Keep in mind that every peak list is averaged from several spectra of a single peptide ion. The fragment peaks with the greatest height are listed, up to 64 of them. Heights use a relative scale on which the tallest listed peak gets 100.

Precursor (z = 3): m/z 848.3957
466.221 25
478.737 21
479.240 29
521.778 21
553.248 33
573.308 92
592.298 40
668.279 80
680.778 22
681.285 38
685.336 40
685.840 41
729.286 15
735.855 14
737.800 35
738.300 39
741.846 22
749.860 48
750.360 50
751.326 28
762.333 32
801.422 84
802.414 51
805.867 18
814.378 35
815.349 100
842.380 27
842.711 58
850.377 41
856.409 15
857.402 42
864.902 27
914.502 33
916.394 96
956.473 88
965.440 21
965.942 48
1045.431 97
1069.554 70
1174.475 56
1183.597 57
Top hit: IAISHGYDVINWEETFN[+0.9840]SFGDK (0.99)
Modified residues: deamidation on N17 | Chemical formula: C116H163N27O38 | Calculated mass: 2542.1652 Da | Matched intensity: 69%
Peak labels: 466.221 is y4, 553.248 is y5, 668.279 is y6, 815.349 is y7, 916.394 is y8, 1045.431 is y9, 1174.475 is y10, 680.778 is y11++, 737.800 is y12++, 857.402 is b8, 956.473 is b9, 478.737 is b9++, 1069.554 is b10, 1183.597 is b11, 592.298 is b11++, 685.336 is b12++, 749.860 is b13++, 814.378 is b14++, 864.902 is b15++, 729.286 is y12-NH3++, 805.867 is b14-NH3++, 842.380 is p-H2O+++, 842.711 is p-NH3+++, 685.840 is b12++ isotope, 738.300 is y12++ isotope, 750.360 is b13++ isotope

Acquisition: Sample source (organism): Zea mays. Dissociation method: CID.